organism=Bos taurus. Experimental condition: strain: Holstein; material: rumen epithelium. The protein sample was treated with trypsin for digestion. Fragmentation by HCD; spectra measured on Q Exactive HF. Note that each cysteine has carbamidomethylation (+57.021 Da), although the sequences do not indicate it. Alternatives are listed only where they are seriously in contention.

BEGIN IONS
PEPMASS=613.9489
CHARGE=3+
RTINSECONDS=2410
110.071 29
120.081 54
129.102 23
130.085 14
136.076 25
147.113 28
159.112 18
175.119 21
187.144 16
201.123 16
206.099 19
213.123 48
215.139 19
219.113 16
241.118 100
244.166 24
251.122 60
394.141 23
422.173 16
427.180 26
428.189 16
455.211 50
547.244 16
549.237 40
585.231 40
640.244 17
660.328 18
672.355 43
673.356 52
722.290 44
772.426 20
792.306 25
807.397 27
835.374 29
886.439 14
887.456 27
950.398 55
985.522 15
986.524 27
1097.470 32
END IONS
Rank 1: HHGDVMDLQFLDQER, probability 90%
Chemical formula: C78H118N24O26S
Calculated monoisotopic mass: 1838.8370 Da
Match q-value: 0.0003
Taxon: Bos taurus
Neutral mass: 1838.825 Da
Annotation: 110.07 (H immonium), 120.08 (F immonium), 175.12 (y1), 547.24 (y4), 660.33 (y5), 792.31 (b7), 807.40 (y6)